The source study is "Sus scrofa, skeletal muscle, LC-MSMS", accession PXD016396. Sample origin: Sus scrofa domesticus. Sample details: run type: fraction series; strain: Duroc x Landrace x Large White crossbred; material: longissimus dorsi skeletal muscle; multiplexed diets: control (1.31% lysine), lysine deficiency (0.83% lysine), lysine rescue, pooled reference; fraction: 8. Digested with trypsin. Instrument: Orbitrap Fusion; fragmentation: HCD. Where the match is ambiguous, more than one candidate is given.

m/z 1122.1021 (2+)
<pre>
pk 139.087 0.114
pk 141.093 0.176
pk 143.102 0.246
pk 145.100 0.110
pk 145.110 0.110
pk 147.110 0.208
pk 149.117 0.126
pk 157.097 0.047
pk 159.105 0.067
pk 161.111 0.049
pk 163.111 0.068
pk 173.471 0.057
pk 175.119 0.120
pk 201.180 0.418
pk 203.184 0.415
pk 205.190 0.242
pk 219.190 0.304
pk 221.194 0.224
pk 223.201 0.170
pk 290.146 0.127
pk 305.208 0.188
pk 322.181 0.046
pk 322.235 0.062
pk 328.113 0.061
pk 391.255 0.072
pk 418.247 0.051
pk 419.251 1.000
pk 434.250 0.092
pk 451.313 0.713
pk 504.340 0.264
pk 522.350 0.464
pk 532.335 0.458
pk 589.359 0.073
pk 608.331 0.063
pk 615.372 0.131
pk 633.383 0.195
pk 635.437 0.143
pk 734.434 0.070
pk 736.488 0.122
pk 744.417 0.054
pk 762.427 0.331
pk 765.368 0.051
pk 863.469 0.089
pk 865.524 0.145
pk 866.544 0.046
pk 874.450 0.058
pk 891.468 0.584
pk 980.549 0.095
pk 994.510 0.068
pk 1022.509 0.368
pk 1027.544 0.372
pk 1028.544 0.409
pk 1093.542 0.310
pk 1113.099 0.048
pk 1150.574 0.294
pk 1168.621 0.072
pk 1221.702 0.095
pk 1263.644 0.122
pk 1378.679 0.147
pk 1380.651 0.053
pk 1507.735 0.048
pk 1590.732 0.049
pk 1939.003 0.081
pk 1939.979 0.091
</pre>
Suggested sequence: (+304.21)-NLTEEMAGLDETIAK(+304.21) (secure, 99%)
PTMs: an iTRAQ 8-plex tag on the N-terminus and an iTRAQ 8-plex tag on K15 | Precursor error: -3.6 ppm | Bonds covered: 14 of 14 | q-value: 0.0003 | Observed mass: 2242.190 Da | Order not fixed by the main ion series: none
Matched peaks:
a1	391.255
b1	419.251
y1	451.313
a2	504.340
y2	522.350
b2	532.335
b3-H2O	615.372
b3	633.383
y3	635.437
a4	734.434
y4	736.488
b4-H2O	744.417
b4	762.427
a5	863.469
y5	865.524
b5-NH3	874.450
b5	891.468
y6	980.549
a6	994.510
b6	1022.509
b7	1093.542
parent-H2O^2+	1113.099
b8	1150.574
y9	1221.702
b9	1263.644
b10	1378.679
b11	1507.735
b12-H2O	1590.732